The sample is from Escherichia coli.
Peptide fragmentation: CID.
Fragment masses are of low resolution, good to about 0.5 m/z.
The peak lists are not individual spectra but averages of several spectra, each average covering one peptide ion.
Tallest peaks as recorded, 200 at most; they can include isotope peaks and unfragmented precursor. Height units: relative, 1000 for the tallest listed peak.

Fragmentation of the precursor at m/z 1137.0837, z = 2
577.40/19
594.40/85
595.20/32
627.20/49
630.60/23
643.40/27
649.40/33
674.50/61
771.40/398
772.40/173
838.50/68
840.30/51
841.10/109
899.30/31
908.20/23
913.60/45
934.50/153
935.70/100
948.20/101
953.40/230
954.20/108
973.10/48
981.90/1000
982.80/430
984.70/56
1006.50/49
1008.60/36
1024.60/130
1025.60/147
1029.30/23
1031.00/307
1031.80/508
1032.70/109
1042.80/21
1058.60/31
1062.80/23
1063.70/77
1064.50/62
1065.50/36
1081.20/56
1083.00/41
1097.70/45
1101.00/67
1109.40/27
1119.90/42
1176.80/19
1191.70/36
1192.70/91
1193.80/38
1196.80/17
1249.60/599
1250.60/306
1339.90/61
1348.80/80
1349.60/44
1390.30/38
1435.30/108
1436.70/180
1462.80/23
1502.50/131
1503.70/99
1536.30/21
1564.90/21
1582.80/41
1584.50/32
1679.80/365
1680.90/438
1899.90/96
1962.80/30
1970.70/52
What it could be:
#1 IVVGPQPFSVGEEYPWLAER, high, 99%
Modifications: none; Formula: C107H157N25O30; Theoretical neutral mass: 2272.1528 Da; Intensity explained: 54%; From protein: Molybdopterin synthase catalytic subunit (moaE, P30749); Protein positions: 6-25; Species: Escherichia coli
Annotated peaks: b6-NH3 (577.40); b6 (594.40); y6 (771.40); y6 isotope (772.40); b8 (838.50); y7 (934.50); y16 2+ (953.40); y17 2+ (981.90); b10-H2O (1006.50); b10 (1024.60); y18 2+ (1031.00); y9 or b12-H2O (1192.70); y10 (1249.60); y10 isotope (1250.60); y11 (1348.80); y14 (1679.80); y14 isotope (1680.90)